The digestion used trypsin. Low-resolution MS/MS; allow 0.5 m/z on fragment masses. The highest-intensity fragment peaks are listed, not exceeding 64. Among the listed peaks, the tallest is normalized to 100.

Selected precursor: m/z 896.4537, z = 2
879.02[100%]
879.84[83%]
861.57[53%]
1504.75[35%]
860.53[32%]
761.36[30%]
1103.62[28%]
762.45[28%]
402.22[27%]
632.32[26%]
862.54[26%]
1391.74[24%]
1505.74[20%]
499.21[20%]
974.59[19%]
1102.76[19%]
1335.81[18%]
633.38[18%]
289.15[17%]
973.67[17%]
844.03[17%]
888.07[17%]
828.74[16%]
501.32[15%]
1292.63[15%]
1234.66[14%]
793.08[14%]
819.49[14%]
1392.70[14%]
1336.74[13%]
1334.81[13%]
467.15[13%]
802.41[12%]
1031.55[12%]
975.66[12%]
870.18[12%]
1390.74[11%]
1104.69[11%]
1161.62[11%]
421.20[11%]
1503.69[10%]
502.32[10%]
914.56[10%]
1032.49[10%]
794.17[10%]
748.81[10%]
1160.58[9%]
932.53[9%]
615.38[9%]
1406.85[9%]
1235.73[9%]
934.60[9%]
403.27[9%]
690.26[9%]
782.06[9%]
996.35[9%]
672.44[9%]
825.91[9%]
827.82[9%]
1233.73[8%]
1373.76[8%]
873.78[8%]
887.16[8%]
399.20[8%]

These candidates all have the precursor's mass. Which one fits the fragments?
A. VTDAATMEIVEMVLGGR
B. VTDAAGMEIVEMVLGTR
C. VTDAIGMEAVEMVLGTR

A, i.e. VTDAATMEIVEMVLGGR.

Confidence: 99%
Peaks accounted for: 289.15 y3, 402.22 y4, 501.32 y5, 632.32 y6, 761.36 y7, 860.53 y8, 973.67 y9, 1233.73 y11, 1334.81 y12, 690.26 b7, 819.49 b8, 932.53 b9, 1031.55 b10, 1160.58 b11, 1390.74 b13, 1503.69 b14, 403.27 y4 13C, 1032.49 b10 13C